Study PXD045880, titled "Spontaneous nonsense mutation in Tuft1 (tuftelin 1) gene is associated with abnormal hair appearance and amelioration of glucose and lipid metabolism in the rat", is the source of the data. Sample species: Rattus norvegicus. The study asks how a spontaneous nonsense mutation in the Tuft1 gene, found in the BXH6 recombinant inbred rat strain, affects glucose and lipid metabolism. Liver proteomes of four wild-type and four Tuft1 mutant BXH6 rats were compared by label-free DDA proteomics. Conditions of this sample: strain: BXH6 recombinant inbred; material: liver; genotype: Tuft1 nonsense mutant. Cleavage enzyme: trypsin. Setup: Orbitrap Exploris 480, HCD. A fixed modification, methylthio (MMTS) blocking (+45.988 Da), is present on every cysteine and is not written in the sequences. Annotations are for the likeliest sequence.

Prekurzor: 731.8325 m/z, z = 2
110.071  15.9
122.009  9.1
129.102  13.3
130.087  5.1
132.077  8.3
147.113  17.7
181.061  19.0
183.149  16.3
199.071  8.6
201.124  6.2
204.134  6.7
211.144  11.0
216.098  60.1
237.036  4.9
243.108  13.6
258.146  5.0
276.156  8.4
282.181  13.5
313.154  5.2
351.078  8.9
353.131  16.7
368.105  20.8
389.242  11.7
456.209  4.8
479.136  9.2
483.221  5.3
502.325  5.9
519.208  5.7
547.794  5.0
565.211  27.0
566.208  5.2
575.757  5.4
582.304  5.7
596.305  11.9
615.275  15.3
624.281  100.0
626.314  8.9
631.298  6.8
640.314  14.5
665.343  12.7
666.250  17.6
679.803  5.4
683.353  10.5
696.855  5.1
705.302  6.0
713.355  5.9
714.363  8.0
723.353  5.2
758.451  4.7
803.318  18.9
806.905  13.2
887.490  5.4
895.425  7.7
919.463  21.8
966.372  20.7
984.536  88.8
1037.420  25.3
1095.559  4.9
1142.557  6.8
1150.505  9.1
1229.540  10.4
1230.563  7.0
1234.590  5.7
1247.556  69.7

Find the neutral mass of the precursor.
1461.650 Da, the result of (m/z minus 1.00728) times 2.

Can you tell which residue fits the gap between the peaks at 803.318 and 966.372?
Spacing 163.054 -> tyrosine (Y), residue mass 163.063.

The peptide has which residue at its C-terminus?
K, lysine.

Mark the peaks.
147.113: y1 +K, 204.134: y2 +G, 353.131: y3 +C, 565.211: y5 +PD, 803.318: y7 +HT, 966.372: y8 +Y, 1037.420: y9 +A, 519.208: y9(2+), 1150.505: y10 +L, 575.757: y10(2+), 1247.556: y11 +P, 624.281: y11(2+), 216.098: b2 +SQ, 313.154: b3 +P, 129.102: y1-H2O, 130.087: y1-NH3, 1229.540: y11-H2O, 615.275: y11-H2O(2+), 679.803: y12-NH3(2+), 199.071: b2-NH3, 183.149: internal-PL-CO, 211.144: internal-PL, 282.181: internal-PLA, 582.304: internal-PLAYH, 683.353: internal-PLAYHT, 110.071: immonium H

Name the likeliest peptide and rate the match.
SQPLAYHTPDCGK, confident

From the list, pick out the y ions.
y1, y2, y3, y5, y7, y8, y9, y10 and y11.

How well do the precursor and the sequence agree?
A theoretical m/z of 731.8263 puts the error at +8.5 ppm.